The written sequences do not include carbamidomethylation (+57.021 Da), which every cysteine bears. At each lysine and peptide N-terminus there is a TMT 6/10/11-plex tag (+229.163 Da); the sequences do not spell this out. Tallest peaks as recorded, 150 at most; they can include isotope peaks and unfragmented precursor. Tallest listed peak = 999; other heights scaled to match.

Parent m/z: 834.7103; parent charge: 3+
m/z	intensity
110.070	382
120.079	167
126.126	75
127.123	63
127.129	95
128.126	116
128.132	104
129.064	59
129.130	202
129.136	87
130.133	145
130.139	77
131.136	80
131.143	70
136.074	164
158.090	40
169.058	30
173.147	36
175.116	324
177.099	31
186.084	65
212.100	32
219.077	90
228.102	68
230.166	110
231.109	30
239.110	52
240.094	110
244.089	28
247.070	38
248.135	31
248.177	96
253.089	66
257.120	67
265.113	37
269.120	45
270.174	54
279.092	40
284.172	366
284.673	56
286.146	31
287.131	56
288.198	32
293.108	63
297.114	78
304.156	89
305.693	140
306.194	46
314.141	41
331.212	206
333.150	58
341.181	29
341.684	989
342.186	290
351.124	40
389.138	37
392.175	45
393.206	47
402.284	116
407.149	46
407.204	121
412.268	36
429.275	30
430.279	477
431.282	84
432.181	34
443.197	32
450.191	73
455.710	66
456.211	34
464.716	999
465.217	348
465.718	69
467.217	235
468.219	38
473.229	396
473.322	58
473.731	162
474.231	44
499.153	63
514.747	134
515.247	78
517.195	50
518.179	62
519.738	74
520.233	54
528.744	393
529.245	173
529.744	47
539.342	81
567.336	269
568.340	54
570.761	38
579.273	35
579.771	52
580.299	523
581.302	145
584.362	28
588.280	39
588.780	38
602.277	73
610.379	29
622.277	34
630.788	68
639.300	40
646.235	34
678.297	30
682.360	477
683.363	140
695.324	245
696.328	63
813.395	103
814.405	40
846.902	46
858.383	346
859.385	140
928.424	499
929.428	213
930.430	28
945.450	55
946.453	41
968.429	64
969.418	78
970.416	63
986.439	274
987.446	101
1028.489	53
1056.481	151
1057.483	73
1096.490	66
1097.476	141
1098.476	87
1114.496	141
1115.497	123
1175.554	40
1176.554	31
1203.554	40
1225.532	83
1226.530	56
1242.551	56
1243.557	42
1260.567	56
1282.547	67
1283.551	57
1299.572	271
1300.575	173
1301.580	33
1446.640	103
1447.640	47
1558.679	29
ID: TVHDMDQFGQQQYDIYER
Conf.: high
Calculated monoisotopic mass: 2501.1484 Da | Intensity explained: 84% | Protein's organism: Mus musculus | Measured neutral mass: 2501.109 Da | Stretches of unproven order: none
Fragment annotation: 110.07: H immonium, 120.08: F immonium, 126.13: reporter ion, 127.12: reporter ion, 127.13: reporter ion, 128.13: reporter ion, 128.13: reporter ion, 129.13: reporter ion, 129.14: reporter ion, 130.13: reporter ion, 130.14: reporter ion, 131.14: reporter ion, 131.14: reporter ion, 136.07: Y immonium, 158.09: y1-NH3, 175.12: y1, 186.08: internal GQ, 219.08: internal DM-CO, 230.17: intact tag, 244.09: internal DQ, 247.07: internal DM, 253.09: internal HD, 257.12: internal QQ, 265.11: internal YE-CO, 279.09: internal YD, 284.17: b3++, 284.67: b3++ 13C, 286.15: y2-H2O, 287.13: y2-NH3, 293.11: internal YE, 304.16: y2, 314.14: internal GQQ, 331.21: b1, 333.15: internal QFG, 341.68: b4++, 342.19: b4++ 13C, 392.18: internal YDI, 402.28: a2, 407.15: internal QYD, 407.20: b5++, 412.27: b2-H2O, 430.28: b2, 431.28: b2 13C, 450.19: y3-NH3, 455.71: b6-H2O++, 456.21: b6-H2O++ 13C, 464.72: b6++, 465.22: b6++ 13C, 465.72: b6++ 13C2, 467.22: y3, 468.22: y3 13C, 499.15: internal HDMD, 519.74: b7-H2O++, 520.23: b7-NH3++, 528.74: b7++, 529.25: b7++ 13C, 529.74: b7++ 13C2, 539.34: a3, 567.34: b3, 568.34: b3 13C, 580.30: y4, 581.30: y4 13C, 602.28: b8++, 622.28: b9-NH3++, 630.79: b9++, 678.30: y5-NH3, 682.36: b4, 683.36: b4 13C, 695.32: y5, 696.33: y5 13C, 813.40: b5, 814.41: b5 13C, 858.38: y6, 859.39: y6 13C, 928.42: b6, 929.43: b6 13C, 930.43: b6 13C2, 968.43: y7-H2O, 969.42: y7-NH3, 970.42: y7-NH3 13C, 986.44: y7, 987.45: y7 13C, 1028.49: a7, 1056.48: b7, 1057.48: b7 13C, 1096.49: y8-H2O, 1097.48: y8-NH3, 1098.48: y8-NH3 13C, 1114.50: y8, 1115.50: y8 13C, 1175.55: a8, 1176.55: a8 13C, 1203.55: b8, 1225.53: y9-NH3, 1226.53: y9-NH3 13C, 1242.55: y9, 1243.56: y9 13C, 1260.57: b9, 1282.55: y10-NH3, 1283.55: y10-NH3 13C, 1299.57: y10, 1300.58: y10 13C, 1301.58: y10 13C2, 1446.64: y11, 1447.64: y11 13C

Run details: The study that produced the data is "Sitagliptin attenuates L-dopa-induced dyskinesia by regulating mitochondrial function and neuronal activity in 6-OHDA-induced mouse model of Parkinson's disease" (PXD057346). Derived from Mus musculus. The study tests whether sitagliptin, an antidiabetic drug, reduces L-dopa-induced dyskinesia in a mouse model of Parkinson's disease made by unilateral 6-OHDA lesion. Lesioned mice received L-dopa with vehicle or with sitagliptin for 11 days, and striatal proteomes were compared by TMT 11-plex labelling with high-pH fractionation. Experimental condition: run type: fraction series; material: striatum; mixed conditions: vehicle + L-dopa and sitagliptin + L-dopa; fraction: fraction 05. enzyme=trypsin. Spectra were acquired by HCD fragmentation; the instrument was Orbitrap Exploris 240.